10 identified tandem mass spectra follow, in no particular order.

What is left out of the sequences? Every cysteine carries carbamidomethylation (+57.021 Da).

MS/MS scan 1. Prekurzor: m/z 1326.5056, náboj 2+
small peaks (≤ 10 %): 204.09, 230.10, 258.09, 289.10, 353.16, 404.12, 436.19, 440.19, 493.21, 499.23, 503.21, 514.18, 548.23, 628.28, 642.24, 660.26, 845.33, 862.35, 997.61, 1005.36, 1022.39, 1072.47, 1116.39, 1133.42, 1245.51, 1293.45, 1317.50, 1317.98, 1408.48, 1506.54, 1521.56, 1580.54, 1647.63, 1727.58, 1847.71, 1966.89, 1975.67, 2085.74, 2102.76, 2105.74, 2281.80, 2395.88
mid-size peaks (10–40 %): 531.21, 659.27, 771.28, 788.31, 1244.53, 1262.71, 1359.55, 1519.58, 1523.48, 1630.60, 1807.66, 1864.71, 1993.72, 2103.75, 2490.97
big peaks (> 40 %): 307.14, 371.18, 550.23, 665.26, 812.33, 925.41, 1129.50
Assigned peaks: 307.14 -> y(2)+ +CK | 436.19 -> y(3)+ +E | 493.21 -> y(4)+ +G | 550.23 -> y(5)+ +G | 665.26 -> y(6)+ +D | 812.33 -> y(7)+ +F | 925.41 -> y(8)+ +L | 1072.47 -> y(9)+ +F | 1129.50 -> y(10)+ +G | 1244.53 -> y(11)+ +D | 1359.55 -> y(12)+ +D | 1519.58 -> y(13)+ +C | 1647.63 -> y(14)+ +Q | 1807.66 -> y(15)+ +C | 1864.71 -> y(16)+ +G | 1993.72 -> y(17)+ +E | 2281.80 -> y(19)+ +CQ | 258.09 -> b(2)+ +CP | 371.18 -> b(3)+ +L | 531.21 -> b(4)+ +C | 659.27 -> b(5)+ +Q | 788.31 -> b(6)+ +E | 845.33 -> b(7)+ +G | 1005.36 -> b(8)+ +C | 1133.42 -> b(9)+ +Q | 1293.45 -> b(10)+ +C | 1408.48 -> b(11)+ +D | 1523.48 -> b(12)+ +D | 1580.54 -> b(13)+ +G | 1727.58 -> b(14)+ +F | 2102.76 -> b(17)+ +LFD | 1630.60 -> y(14)-NH3+ | 2103.75 -> y(18)-H2O+ | 353.16 -> b(3)-H2O+ | 642.24 -> b(5)-NH3+ | 771.28 -> b(6)-NH3+ | 1116.39 -> b(9)-NH3+ | 2085.74 -> b(17)-NH3+ | 230.10 -> a(2)+ | 503.21 -> a(4)+ | 1317.50 -> precursor-H2O++ | 1317.98 -> precursor-NH3++ | 289.10 -> int CQ | 404.12 -> int QCD | 499.23 -> int PLCQ | 628.28 -> int PLCQE
Top candidate: CPLCQEGCQCDDGFLFDGGECK
Confidence: 99%
Precursor mass error: +4.2 ppm; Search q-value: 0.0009; Organism: Danio rerio; Residues whose order the peaks leave open: C1-P2, C21-K22

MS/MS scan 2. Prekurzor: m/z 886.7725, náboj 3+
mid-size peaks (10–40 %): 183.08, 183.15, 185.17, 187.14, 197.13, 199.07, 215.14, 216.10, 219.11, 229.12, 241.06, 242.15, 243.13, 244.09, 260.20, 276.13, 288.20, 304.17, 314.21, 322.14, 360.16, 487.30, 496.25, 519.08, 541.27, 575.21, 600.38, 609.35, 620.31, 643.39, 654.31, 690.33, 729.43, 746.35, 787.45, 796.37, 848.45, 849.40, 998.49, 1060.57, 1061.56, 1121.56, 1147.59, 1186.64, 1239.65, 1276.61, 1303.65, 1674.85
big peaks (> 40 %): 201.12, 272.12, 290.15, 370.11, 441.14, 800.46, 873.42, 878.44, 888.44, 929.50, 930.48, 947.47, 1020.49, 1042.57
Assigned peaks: 260.20 -> y(2)+ +IK | 187.14 -> y(3)++ +I | 787.45 -> y(7)+ | 947.47 -> y(8)+ +C | 1060.57 -> y(9)+ +L | 1147.59 -> y(10)+ +S | 219.11 -> b(2)+ +AF | 290.15 -> b(3)+ +A | 1042.57 -> y(9)-H2O+
Top candidate: AFAFVTFADDQVAQSLCGEDLIIK
Confidence: 90%
Precursor mass error: -3.4 ppm; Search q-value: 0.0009; Organism: Danio rerio; Residues whose order the peaks leave open: A1-F2, F4-Q14, G18-L21, I23-K24

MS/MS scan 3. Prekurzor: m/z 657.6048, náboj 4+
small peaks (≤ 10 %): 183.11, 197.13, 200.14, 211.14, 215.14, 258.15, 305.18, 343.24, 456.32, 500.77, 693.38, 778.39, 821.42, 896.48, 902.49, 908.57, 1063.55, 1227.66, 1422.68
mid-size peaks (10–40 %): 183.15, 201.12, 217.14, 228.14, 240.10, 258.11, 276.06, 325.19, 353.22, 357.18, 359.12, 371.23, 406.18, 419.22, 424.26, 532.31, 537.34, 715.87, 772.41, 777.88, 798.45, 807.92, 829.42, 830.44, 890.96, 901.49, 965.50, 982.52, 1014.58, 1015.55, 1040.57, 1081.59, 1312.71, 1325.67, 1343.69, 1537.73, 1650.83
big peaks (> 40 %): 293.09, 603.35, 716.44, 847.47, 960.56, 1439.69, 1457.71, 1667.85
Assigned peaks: 305.18 -> y(3)+ +SAK | 419.22 -> y(4)+ +N | 532.31 -> y(5)+ +L | 603.35 -> y(6)+ +A | 716.44 -> y(7)+ +L | 847.47 -> y(8)+ +M | 960.56 -> y(9)+ +L | 228.14 -> b(2)+ +QV | 500.77 -> b(10)++ | 1227.66 -> b(12)+ +VQ | 1457.71 -> b(14)+ +DD | 777.88 -> b(15)++ +P | 1667.85 -> b(16)+ +L | 890.96 -> b(17)++ +L | 201.12 -> y(2)-NH3+ | 258.15 -> y(5)-NH3++ | 830.44 -> y(8)-NH3+ | 896.48 -> b(9)-NH3+ | 982.52 -> b(10)-H2O+ | 1081.59 -> b(11)-H2O+ | 1325.67 -> b(13)-NH3+ | 1439.69 -> b(14)-H2O+ | 1537.73 -> b(15)-NH3+ | 1650.83 -> b(16)-NH3+ | 200.14 -> a(2)+ | 183.15 -> int PL-CO | 211.14 -> int PL | 359.12 -> int QDD | 371.23 -> int ALSV
Top candidate: QVGHHIGALSVQDDPLLMLALNSAK
Confidence: 99%
Precursor mass error: -0.0 ppm; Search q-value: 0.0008; Organism: Danio rerio; Residues whose order the peaks leave open: Q1-V2, G3-S10, V11-Q12, S23-K25

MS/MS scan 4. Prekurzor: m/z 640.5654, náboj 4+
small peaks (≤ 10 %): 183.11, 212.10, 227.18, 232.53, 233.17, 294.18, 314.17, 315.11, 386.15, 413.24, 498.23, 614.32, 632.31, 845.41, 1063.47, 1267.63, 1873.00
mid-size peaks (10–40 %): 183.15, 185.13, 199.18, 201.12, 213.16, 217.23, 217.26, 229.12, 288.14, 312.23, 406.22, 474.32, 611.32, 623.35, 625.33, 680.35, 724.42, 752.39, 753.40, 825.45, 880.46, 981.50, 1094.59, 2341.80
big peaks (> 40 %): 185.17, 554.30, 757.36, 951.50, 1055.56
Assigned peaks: 294.18 -> y(2)+ +FK | 554.30 -> y(4)+ +PY | 611.32 -> y(5)+ +G | 825.45 -> y(7)+ +TI | 1267.63 -> y(11)+ | 213.16 -> b(2)+ +LV | 312.23 -> b(3)+ +V | 185.17 -> a(2)+ | 314.17 -> int VVD | 315.11 -> int CGP | 386.15 -> int PCQ
Top candidate: LVVVDFTATWCGPCQTIGPYFK
Confidence: 85%
Precursor mass error: -0.5 ppm; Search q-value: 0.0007; Organism: Danio rerio; Residues whose order the peaks leave open: L1-V2, V4-C11, G12-Q15, T16-I17, P19-Y20, F21-K22

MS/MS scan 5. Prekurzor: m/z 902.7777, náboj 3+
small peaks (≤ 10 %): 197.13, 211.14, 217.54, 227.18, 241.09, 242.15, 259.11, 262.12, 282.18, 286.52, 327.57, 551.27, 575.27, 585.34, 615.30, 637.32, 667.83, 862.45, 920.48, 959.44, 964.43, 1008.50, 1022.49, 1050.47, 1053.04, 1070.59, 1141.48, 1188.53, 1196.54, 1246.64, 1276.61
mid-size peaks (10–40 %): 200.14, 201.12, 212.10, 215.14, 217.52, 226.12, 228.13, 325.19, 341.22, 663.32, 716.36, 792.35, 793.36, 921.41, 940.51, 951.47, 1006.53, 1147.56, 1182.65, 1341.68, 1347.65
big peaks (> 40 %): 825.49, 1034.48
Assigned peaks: 663.32 -> y(6)+ | 1034.48 -> y(9)+ +IEE | 1147.56 -> y(10)+ +I | 1276.61 -> y(11)+ +E | 1347.65 -> y(12)+ +A | 228.13 -> b(2)+ +NI | 341.22 -> b(3)+ +L | 1341.68 -> b(13)-H2O+ | 200.14 -> a(2)+
Top candidate: NILIM[+15.9949]AGEEASTIAEIIEECGGLEK
Confidence: 90%
Precursor mass error: -1.0 ppm; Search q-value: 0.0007; Organism: Danio rerio; Residues whose order the peaks leave open: N1-I2, I4-I13, I17-E19, C20-K25

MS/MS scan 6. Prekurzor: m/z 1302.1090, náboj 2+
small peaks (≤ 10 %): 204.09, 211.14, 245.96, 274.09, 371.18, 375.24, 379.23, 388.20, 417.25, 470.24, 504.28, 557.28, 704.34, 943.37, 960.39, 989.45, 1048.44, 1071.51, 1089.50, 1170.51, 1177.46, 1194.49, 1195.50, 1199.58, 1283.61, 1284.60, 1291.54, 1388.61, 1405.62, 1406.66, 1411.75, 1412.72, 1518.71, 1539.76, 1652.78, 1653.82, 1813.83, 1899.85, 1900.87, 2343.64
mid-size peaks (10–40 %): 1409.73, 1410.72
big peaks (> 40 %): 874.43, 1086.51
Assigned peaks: 375.24 -> y(3)+ +TVR | 504.28 -> y(4)+ +E | 874.43 -> y(8)+ | 989.45 -> y(9)+ +D | 1086.51 -> y(10)+ +P | 1199.58 -> y(11)+ +I | 1409.73 -> y(13)+ +PI | 1652.78 -> y(15)+ +NE | 1899.85 -> y(17)+ +SC | 704.34 -> b(6)+ | 1194.49 -> b(10)+ | 1291.54 -> b(11)+ +P | 1177.46 -> b(10)-NH3+ | 211.14 -> int PL | 371.18 -> int PLC | 470.24 -> int PLCV | 557.28 -> int PLCVS | 1410.72 -> y(13)+ iso1
Top candidate: FSPLCVSCNEPIIPDPGSEETVR
Confidence: 90%
Precursor mass error: -0.3 ppm; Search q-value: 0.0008; Organism: Danio rerio; Residues whose order the peaks leave open: F1-V6, S7-C8, N9-E10, P16-E19, T21-R23

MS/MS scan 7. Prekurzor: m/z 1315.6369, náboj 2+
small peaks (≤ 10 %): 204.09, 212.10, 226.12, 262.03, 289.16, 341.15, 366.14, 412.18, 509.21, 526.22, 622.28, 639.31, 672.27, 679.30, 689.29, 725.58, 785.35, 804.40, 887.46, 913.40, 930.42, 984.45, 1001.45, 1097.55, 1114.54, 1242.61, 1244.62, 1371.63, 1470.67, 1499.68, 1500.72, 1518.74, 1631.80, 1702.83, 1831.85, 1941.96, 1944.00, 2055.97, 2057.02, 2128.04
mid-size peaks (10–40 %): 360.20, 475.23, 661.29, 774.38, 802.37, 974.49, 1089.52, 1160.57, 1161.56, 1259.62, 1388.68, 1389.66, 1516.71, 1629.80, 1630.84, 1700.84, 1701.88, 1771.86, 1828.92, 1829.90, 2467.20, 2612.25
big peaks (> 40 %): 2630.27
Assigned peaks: 289.16 -> y(3)+ +GGR | 360.20 -> y(4)+ +A | 475.23 -> y(5)+ +D | 661.29 -> y(7)+ +GE | 774.38 -> y(8)+ +L | 887.46 -> y(9)+ +L | 974.49 -> y(10)+ +S | 1089.52 -> y(11)+ +D | 1160.57 -> y(12)+ +A | 1259.62 -> y(13)+ +V | 1388.68 -> y(14)+ +E | 1516.71 -> y(15)+ +Q | 1629.80 -> y(16)+ +L | 1700.84 -> y(17)+ +A | 1771.86 -> y(18)+ +A | 1828.92 -> y(19)+ +G | 1941.96 -> y(20)+ +L | 2467.20 -> y(26)+ | 689.29 -> b(7)+ | 802.37 -> b(8)+ +L | 930.42 -> b(10)+ +GA | 1001.45 -> b(11)+ +A | 1114.54 -> b(12)+ +L | 1242.61 -> b(13)+ +Q | 1371.63 -> b(14)+ +E | 1499.68 -> y(15)-NH3+ | 672.27 -> b(7)-NH3+ | 785.35 -> b(8)-NH3+ | 913.40 -> b(10)-NH3+ | 984.45 -> b(11)-NH3+ | 2630.27 -> precursor+ | 212.10 -> int PGG | 341.15 -> int PGGE | 412.18 -> int PGGEA | 526.22 -> int PGGEAN
Top candidate: YPGGEANLGAALQEVADSLLGEDAGGR
Confidence: 99%
Precursor mass error: -1.0 ppm; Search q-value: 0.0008; Organism: Danio rerio; Residues whose order the peaks leave open: P2-N7, G21-E22, G25-R27

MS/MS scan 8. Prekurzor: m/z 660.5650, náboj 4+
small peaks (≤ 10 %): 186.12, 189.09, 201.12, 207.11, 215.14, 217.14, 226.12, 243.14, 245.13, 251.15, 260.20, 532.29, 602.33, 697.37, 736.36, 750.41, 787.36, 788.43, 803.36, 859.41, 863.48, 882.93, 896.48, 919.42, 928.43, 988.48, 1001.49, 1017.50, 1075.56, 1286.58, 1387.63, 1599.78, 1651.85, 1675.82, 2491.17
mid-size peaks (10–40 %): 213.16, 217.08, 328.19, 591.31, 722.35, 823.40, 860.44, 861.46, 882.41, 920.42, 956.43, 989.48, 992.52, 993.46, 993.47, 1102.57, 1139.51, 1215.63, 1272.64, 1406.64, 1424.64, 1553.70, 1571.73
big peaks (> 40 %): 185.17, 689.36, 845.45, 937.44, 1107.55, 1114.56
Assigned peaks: 591.31 -> y(5)+ | 722.35 -> y(6)+ +M | 823.40 -> y(7)+ +T | 937.44 -> y(8)+ +N | 245.13 -> b(2)+ +FP | 803.36 -> b(7)+ | 1139.51 -> b(10)+ +AHQ | 1286.58 -> b(11)+ +F | 1387.63 -> b(12)+ +T | 919.42 -> y(8)-H2O+ | 920.42 -> y(8)-NH3+ | 1571.73 -> b(14)-H2O+ | 217.14 -> a(2)+
Top candidate: FPQDSLDAHQFTTTINTMSDNKK
Confidence: 90%
Precursor mass error: -0.9 ppm; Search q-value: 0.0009; Residues whose order the peaks leave open: F1-P2, Q3-D7, A8-Q10, T13-I15, S19-K23

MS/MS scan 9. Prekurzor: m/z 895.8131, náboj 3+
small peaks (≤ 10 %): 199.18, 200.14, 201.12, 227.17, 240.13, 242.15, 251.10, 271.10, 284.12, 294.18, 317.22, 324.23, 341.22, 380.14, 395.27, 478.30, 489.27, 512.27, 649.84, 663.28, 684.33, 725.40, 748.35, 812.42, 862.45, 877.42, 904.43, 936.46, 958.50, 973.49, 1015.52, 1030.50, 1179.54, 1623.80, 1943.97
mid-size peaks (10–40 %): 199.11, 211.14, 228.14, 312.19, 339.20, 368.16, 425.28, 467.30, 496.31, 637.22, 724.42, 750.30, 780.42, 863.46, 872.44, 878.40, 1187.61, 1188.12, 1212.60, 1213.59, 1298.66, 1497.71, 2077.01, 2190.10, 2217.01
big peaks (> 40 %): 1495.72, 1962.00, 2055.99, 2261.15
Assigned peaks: 317.22 -> y(3)+ +IGK | 489.27 -> y(5)+ +GD | 725.40 -> y(7)+ +HV | 1212.60 -> y(11)+ | 1495.72 -> y(14)+ +PGE | 748.35 -> y(14)++ | 1623.80 -> y(15)+ +K | 812.42 -> y(15)++ | 1962.00 -> y(18)+ +PLQ | 2077.01 -> y(19)+ +D | 2190.10 -> y(20)+ +I | 2261.15 -> y(21)+ +A | 1187.61 -> y(22)++ +L | 199.11 -> b(2)+ +TP | 312.19 -> b(3)+ +I | 425.28 -> b(4)+ +L | 496.31 -> b(5)+ +A | 724.42 -> b(7)+ +ID | 1943.97 -> y(18)-H2O+ | 1030.50 -> y(19)-NH3++ | 294.18 -> b(3)-H2O+ | 478.30 -> b(5)-H2O+ | 199.18 -> int IL-CO | 211.14 -> int PI | 227.17 -> int IL | 242.15 -> int LQ | 284.12 -> int PGE | 324.23 -> int PIL | 339.20 -> int PLQ | 395.27 -> int PILA | 467.30 -> int PLQK
Top candidate: TPILAIDPLQKPGEPENFHVGDIGK
Confidence: 99%
Precursor mass error: +0.0 ppm; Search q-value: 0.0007; Organism: Danio rerio; Residues whose order the peaks leave open: T1-P2, P8-Q10, P12-E14, P15-F18, H19-V20, G21-D22, I23-K25

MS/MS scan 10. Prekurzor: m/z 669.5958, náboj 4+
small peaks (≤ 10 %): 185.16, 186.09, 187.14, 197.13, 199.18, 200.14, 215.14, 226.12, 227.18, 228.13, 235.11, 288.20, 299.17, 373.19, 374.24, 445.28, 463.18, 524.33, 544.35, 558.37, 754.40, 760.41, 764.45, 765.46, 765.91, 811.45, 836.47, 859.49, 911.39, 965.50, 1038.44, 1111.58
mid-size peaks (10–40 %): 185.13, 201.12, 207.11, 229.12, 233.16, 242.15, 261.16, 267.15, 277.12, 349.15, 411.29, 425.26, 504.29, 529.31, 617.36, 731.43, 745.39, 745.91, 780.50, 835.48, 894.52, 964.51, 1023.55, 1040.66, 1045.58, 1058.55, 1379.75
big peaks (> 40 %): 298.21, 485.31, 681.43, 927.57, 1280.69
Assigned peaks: 288.20 -> y(2)+ +LR | 425.26 -> y(3)+ +H | 524.33 -> y(4)+ +V | 765.46 -> y(6)+ +QL | 894.52 -> y(7)+ +E | 1023.55 -> y(8)+ +E | 1280.69 -> y(11)+ +GSL | 1379.75 -> y(12)+ +V | 235.11 -> b(2)+ +YA | 349.15 -> b(3)+ +N | 745.91 -> y(13)-NH3++ | 1038.44 -> b(9)-NH3+ | 207.11 -> a(2)+
Top candidate: YANMLNGYQLQVGSLEEQLVHLR
Confidence: 90%
Precursor mass error: +0.1 ppm; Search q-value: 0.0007; Organism: Danio rerio; Residues whose order the peaks leave open: Y1-A2, M4-Q11, G13-L15, Q18-L19, L22-R23

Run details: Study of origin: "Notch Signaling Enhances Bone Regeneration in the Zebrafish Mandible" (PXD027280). Source species: Danio rerio. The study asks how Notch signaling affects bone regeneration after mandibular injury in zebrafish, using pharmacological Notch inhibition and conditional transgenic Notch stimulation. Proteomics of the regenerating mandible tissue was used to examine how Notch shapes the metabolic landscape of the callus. Protease: trypsin. Spectra from Q Exactive HF. Where isotope peaks gave a fragment's charge, it was converted to its singly charged m/z.